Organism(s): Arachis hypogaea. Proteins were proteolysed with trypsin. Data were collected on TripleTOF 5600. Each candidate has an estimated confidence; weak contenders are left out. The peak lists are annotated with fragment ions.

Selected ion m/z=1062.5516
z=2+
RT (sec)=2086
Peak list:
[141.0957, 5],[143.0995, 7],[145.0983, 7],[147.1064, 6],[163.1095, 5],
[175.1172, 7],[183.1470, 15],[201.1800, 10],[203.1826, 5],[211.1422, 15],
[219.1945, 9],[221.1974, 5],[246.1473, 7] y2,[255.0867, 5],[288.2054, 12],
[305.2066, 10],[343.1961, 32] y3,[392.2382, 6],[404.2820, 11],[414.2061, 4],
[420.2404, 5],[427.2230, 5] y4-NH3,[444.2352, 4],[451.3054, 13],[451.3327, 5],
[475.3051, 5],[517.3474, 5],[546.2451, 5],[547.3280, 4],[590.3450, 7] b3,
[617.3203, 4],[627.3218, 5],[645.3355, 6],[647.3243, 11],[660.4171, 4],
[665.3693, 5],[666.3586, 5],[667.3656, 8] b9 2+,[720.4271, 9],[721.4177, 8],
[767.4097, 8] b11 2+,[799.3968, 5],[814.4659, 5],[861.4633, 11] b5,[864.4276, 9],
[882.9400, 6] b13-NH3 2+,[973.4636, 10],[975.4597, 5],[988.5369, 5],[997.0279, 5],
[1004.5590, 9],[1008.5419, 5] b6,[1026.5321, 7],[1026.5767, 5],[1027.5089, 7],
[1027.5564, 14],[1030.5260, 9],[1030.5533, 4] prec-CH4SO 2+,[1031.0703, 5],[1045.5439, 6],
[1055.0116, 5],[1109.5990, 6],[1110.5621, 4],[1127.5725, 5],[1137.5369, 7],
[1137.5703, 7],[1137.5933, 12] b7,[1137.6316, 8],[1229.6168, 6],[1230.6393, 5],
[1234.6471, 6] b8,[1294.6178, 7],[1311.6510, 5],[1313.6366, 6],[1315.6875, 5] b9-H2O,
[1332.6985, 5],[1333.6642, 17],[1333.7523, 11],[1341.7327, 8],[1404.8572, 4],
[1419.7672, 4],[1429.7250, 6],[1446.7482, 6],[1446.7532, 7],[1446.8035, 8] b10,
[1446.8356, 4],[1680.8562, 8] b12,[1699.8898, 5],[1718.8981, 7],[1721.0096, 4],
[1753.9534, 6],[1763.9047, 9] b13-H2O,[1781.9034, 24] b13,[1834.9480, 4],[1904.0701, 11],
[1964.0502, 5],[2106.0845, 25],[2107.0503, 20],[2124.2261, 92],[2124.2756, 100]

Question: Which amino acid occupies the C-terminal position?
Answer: The residue is asparagine (N).

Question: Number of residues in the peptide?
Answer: Peptide length = 16 residues.

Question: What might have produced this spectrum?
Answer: (itraq8)-GIDRDFEPVLSM(ox)TPLN
Match probability: 99%

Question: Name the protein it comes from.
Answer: Photosystem II D2 protein (DS421_19g655850, A0A6B9V8M8), residues 671 to 686 (not unique: other genes encoding it, 2).

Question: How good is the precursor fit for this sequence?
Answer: Since the calculated m/z is 1062.5511, the error works out to +0.5 ppm.